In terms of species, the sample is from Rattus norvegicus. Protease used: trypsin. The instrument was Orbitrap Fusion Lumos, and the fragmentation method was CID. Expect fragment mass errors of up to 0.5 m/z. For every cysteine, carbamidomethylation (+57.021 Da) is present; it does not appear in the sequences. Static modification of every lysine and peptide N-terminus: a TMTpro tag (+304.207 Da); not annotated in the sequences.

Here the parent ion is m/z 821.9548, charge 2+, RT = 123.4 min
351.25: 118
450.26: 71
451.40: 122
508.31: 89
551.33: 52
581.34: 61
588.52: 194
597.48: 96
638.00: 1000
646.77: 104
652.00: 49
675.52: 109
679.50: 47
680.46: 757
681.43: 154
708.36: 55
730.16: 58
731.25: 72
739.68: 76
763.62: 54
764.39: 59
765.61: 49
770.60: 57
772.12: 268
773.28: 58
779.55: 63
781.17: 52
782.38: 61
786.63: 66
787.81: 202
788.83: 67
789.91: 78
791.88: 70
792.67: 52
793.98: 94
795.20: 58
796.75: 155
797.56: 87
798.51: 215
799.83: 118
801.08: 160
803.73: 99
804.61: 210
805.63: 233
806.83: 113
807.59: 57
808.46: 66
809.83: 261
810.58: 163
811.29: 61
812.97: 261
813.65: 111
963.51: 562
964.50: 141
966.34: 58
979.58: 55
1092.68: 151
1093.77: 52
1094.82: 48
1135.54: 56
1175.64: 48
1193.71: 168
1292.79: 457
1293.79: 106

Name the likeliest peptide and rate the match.
YLVPSDLTVGQF
Certainty: very high

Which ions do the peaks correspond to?
351.25 = y3, 450.26 = y4, 551.33 = y5, 581.34 = b2, 680.46 = b3, 681.43 = b3 M+1, 779.55 = y7, 812.97 = parent-18^2, 963.51 = y9, 964.50 = y9 M+1, 979.58 = b6, 1092.68 = b7, 1093.77 = b7 M+1, 1193.71 = b8, 1292.79 = b9, 1293.79 = b9 M+1

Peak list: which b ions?
b2, b3, b6, b7, b8 and b9.

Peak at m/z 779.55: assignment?
Ion y7 is the peak at m/z 779.55: the last 7 residues (DLTVGQF), charge 1+.